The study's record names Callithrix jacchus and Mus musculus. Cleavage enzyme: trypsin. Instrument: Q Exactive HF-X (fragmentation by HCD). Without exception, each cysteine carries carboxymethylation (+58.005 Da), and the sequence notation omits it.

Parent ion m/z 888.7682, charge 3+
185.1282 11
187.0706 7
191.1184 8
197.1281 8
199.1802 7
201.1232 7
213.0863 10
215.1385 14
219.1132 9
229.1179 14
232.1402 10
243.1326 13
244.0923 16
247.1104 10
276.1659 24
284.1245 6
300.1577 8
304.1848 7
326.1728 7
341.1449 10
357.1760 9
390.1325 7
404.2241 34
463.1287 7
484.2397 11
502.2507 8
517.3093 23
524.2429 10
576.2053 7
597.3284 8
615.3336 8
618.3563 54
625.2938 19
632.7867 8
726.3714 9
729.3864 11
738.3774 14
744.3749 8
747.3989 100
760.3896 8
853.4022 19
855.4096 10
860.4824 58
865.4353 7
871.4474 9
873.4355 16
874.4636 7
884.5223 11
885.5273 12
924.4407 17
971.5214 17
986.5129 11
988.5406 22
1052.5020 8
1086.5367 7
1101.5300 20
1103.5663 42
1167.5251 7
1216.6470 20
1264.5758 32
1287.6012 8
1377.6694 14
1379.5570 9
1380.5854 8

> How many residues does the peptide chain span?
Its length is 22 residues.

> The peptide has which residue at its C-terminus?
That is arginine (R).

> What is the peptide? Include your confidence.
  LASETLEELDWCLDQLETLQTR	fairly high, 90%

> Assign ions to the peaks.
y2 (276.1659), y3 (404.2241), y4 (517.3093), y5 (618.3563), y6 (747.3989), y7 (860.4824), y8 (988.5406), y9 (1103.5663), y10 (1216.6470), y11 (1377.6694), b2 (185.1282), b5 (502.2507), b6 (615.3336), b7 (744.3749), b10 (1101.5300), b11 (1287.6012), y6-18 (729.3864), y8-17 (971.5214), y9-17 (1086.5367), b5-18 (484.2397), b6-18 (597.3284), b7-18 (726.3714), b8-18 (855.4096), int. TL-18 (197.1281), int. LD-28 (201.1232), int. TL (215.1385), int. LD (229.1179), int. LE (243.1326), int. DQ (244.0923), int. LDQ (357.1760), int. CLD (390.1325), int. DWC (463.1287)

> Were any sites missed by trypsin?
None present.

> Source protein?
3',5'-cyclic-AMP phosphodiesterase 4D (Pde4d, Q01063, Mus musculus), residues 215 to 236 (shared; other genes: 1).

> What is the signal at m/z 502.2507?
m/z: 502.2507 | Ion: b5 | Description: the first 5 residues (LASET), charge 1+